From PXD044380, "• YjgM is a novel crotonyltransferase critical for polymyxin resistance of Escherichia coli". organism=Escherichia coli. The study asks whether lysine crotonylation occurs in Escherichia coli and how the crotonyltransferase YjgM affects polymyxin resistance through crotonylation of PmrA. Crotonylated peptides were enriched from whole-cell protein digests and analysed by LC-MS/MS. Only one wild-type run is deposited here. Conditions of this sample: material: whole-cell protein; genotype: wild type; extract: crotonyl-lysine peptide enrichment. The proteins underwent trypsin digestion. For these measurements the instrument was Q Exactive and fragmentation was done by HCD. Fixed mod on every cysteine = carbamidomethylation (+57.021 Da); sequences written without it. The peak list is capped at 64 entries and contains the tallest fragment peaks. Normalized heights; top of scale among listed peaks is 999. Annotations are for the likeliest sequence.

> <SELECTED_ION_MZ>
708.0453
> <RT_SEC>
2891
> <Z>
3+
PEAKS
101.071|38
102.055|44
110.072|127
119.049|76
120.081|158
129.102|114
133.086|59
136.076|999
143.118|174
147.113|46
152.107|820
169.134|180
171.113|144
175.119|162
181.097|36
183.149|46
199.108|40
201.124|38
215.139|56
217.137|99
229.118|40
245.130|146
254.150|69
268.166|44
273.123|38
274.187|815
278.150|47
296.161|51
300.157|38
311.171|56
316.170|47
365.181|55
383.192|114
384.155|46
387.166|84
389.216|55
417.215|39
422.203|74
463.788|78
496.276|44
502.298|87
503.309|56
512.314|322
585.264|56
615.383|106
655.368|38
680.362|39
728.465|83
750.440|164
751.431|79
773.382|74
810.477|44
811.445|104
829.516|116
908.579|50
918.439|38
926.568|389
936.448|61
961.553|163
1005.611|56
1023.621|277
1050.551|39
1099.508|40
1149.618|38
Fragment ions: [(175.119, "y1 +R"), (274.187, "y2 +V"), (389.216, "y3 +D"), (502.298, "y4 +L"), (615.383, "y5 +L"), (728.465, "y6 +L"), (829.516, "y7 +T"), (926.568, "y8 +P"), (463.788, "y8++"), (1023.621, "y9 +P"), (512.314, "y9++"), (171.113, "b2 +AV"), (300.157, "b3 +E"), (773.382, "b7"), (936.448, "b8 +Y"), (1099.508, "b9 +Y"), (1005.611, "y9-H2O"), (503.309, "y9-H2O++"), (918.439, "b8-H2O"), (143.118, "a2"), (181.097, "internal PT-H2O"), (199.108, "internal PT"), (201.124, "internal VE-CO"), (215.139, "internal TL"), (229.118, "internal VE"), (254.150, "internal GK[Crotonyl]"), (278.150, "internal PPT-H2O"), (296.161, "internal PPT"), (311.171, "internal GK[Crotonyl]G"), (365.181, "internal EGK[Crotonyl]-H2O"), (383.192, "internal EGK[Crotonyl]"), (384.155, "internal GYY"), (417.215, "internal K[Crotonyl]GY"), (102.055, "immonium E"), (136.076, "immonium Y")]
Top candidate: AVEGK[Crotonyl]GYYYPPTLLLDVR
Chance of being right: 0.99
Formula: C101H152N22O28
Bonds covered: 13 of 17
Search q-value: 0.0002
Taxon: Escherichia coli
Neutral mass: 2121.114 Da